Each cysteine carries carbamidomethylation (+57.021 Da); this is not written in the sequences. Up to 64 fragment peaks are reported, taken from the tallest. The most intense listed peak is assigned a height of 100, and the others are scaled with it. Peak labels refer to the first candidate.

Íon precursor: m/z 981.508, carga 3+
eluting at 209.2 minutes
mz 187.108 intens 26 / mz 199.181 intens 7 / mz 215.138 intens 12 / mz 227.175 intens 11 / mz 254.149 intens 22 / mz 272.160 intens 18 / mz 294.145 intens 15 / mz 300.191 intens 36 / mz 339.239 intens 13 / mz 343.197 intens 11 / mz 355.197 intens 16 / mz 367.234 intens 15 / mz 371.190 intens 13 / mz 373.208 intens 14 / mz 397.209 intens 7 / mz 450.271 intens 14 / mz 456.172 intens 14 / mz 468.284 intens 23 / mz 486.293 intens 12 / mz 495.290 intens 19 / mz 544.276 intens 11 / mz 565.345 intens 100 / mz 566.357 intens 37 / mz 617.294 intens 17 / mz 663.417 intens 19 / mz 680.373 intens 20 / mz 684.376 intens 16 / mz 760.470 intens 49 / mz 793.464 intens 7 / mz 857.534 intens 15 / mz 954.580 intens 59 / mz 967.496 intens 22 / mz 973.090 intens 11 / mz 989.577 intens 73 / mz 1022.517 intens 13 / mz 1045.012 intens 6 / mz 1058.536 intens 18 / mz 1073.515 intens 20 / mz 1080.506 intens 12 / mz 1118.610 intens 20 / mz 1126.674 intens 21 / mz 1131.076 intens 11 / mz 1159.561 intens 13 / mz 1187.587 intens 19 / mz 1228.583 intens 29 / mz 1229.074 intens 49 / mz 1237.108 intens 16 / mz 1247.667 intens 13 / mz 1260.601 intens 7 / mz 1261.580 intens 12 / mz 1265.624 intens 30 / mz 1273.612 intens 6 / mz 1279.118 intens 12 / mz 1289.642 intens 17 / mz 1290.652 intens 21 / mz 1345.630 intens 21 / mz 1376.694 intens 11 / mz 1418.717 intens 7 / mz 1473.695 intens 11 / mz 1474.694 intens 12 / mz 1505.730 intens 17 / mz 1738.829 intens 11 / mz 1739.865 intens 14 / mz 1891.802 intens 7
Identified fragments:
| m/z | ion |
|---|---|
| 187.108 | b2 |
| 300.191 | b3 |
| 566.357 | y5 |
| 663.417 | y6 |
| 760.470 | y7 |
| 857.534 | y8 |
| 954.580 | y9 |
| 1045.012 | y19(2+) |
| 1073.515 | y20(2+) |
| 1126.674 | y11 |
| 1187.587 | b12 |
| 1228.583 | y23-17(2+) |
| 1229.074 | y23-17(2+) iso1 |
| 1237.108 | y23(2+) |
| 1265.624 | y24(2+) |
Call: SVLLGVDLGSMDEEEEIATPPPPPPPKK
ID confidence: very likely
Lower-ranked matches: none in contention
Formula: C131H212N30O44S; Calculated monoisotopic mass: 2941.4994 Da; Bond coverage: 13 of 27; Source protein: Stress-induced-phosphoprotein 1 (STIP1, P31948); Protein positions: 180-207; Precursor neutral mass: 2941.502 Da

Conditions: Source organism: Homo sapiens. Sample conditions: material: cell lysate tryptic digest; method: 1D RP UHPLC-MS/MS, 360 min gradient. Peptide fragmentation: HCD.